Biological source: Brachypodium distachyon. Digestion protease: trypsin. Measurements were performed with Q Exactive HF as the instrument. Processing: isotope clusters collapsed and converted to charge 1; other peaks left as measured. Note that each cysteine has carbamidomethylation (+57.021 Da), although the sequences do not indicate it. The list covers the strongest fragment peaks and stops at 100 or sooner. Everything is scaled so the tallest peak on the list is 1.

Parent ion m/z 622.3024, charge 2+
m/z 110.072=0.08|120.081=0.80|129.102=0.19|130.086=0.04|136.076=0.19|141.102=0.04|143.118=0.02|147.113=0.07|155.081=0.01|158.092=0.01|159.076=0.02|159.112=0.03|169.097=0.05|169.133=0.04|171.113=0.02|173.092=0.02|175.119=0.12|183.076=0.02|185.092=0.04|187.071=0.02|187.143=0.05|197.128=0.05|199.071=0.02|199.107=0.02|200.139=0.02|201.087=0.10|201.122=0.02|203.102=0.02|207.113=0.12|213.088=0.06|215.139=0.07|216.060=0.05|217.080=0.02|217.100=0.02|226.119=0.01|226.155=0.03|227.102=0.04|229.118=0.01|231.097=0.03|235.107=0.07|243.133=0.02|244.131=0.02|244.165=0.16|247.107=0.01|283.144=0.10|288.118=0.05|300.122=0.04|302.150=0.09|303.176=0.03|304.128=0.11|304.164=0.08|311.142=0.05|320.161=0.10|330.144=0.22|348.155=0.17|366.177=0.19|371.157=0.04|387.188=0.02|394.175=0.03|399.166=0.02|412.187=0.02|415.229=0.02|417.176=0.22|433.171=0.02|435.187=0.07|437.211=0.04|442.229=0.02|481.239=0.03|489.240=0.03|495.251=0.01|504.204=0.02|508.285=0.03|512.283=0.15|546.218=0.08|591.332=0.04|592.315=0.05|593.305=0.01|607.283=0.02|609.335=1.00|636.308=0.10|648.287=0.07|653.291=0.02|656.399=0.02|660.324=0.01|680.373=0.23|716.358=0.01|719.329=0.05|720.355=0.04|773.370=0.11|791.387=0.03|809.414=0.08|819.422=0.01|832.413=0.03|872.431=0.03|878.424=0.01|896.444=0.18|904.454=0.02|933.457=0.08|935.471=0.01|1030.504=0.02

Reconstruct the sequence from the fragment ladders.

The precursor at m/z 622.3024, charge 2+, has a neutral mass of 1242.590 Da.

Stepping through the y ions from the C-terminus, beginning from water plus a proton (19.018):
y1 147.113: +128.095 = K
y2 244.165: +97.052 = P
y4 415.229: +171.064 = a gap (could be G + N, in either order)
y5 512.283: +97.054 = P
y6 609.335: +97.052 = P
y7 680.373: +71.038 = A
y8 809.414: +129.041 = E
y9 896.444: +87.030 = S
From the last y ion to the intact peptide (MH+): 347.15 = unidentified residues

The b-ion series, read from the N-terminus, with a start of 1.007 (one proton):
b2 201.087: +200.080 = a gap (could be A + E, in either order)
b3 348.155: +147.068 = F
b4 435.187: +87.032 = S

So far the sequence reads <200.080>FSEAPP<171.064>PK, with masses in place of the unread parts.

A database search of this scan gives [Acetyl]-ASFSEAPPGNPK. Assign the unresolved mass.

[Acetyl]-AS weighs 200.080, for the gap of 200.080.
GN weighs 171.064, for the gap of 171.064.
Its calculated mass is 1242.588 Da, and the precursor gives 1242.590.

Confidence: secure, 99%
Fragment annotation:
- F immonium, 120.081
- y1-H2O, 129.102
- y1-NH3, 130.086
- int AP-CO, 141.102
- y1, 147.113
- int PG, 155.081
- int AP, 169.097
- a2, 173.092
- b2-H2O, 183.076
- int SE-H2O, 199.071
- b2, 201.087
- int SF-CO, 207.113
- int SE, 217.080
- y2-H2O, 226.155
- int SF, 235.107
- y2, 244.165
- int SEA, 288.118
- a3, 320.161
- b3-H2O, 330.144
- b3, 348.155
- int PPGN, 366.177
- y4, 415.229
- b4-H2O, 417.176
- b4, 435.187
- y5-NH3, 495.251
- y5, 512.283
- b5-H2O, 546.218
- y6, 609.335
- y7, 680.373
- y8, 809.414
- y9, 896.444